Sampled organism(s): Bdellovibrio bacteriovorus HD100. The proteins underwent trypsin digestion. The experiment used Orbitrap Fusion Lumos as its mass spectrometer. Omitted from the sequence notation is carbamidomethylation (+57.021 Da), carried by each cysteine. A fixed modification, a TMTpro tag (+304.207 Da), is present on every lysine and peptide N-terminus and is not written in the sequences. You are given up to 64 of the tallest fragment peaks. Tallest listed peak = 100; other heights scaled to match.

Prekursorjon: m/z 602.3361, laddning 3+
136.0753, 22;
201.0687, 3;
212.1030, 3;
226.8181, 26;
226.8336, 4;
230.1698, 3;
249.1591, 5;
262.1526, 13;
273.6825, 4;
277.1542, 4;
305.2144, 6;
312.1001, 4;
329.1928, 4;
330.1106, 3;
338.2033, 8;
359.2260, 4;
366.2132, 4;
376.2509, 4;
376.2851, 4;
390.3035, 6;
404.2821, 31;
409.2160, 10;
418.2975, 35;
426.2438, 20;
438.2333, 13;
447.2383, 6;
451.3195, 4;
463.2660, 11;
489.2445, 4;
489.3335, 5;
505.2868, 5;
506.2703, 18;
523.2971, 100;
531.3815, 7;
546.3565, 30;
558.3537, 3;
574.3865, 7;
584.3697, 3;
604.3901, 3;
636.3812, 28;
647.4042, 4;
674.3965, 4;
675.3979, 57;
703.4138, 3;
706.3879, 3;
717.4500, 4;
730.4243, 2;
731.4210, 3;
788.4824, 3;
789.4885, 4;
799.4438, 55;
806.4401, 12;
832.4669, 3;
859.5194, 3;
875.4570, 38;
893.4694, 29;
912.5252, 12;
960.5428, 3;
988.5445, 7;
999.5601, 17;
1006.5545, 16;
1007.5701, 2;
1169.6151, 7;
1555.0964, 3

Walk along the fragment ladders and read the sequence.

The precursor ion (m/z 602.3361, charge 3+) has a neutral mass of 1803.986 Da.

Here is the y series, read from the C-terminus and starting from water plus a proton (19.018):
y 329.1928: +310.1750 = residues not identified by this step
y 426.2438: +97.0510 = P
y 523.2971: +97.0533 = P
y 636.3812: +113.0841 = L/I
y 799.4438: +163.0626 = Y
y 912.5252: +113.0814 = L/I
y 999.5601: +87.0349 = S
Final y -> MH+: 805.43 = residues not identified by this step

Reading from the N-terminal end, the b series starts at a proton (1.007):
b1 418.2975: +417.2902 = L/I with the terminal +304.21
b2 546.3565: +128.0590 = Q
b3 675.3979: +129.0414 = E
b4 806.4401: +131.0422 = M
b5 893.4694: +87.0293 = S
b6 1006.5545: +113.0851 = L/I
b7 1169.6151: +163.0606 = Y

The steps fix LQEMSLYLPP(310.1750 Da), where a mass stands for residues that they leave open. Mass does not tell L from I, so L stands for either.

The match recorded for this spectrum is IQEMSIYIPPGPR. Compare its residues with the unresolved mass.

Gap 310.1750 -> GPR (310.175)
Peptide mass: 1803.988 Da (calculated).

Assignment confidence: confident
Marked peaks:
ion	m/z
y(3)	329.1928
y(4)	426.2438
y(5)	523.2971
y(5)++	262.1526
y(6)	636.3812
y(7)	799.4438
y(8)	912.5252
y(9)	999.5601
b(1)	418.2975
b(2)	546.3565
b(3)	675.3979
b(4)	806.4401
b(5)	893.4694
b(6)	1006.5545
b(7)	1169.6151
y(4)-NH3	409.2160
y(5)-NH3	506.2703
b(5)-H2O	875.4570
b(6)-H2O	988.5445
a(1)	390.3035
a(3)	647.4042
IY-CO internal	249.1591
IY internal	277.1542
Y immonium	136.0753
tag ion	305.2144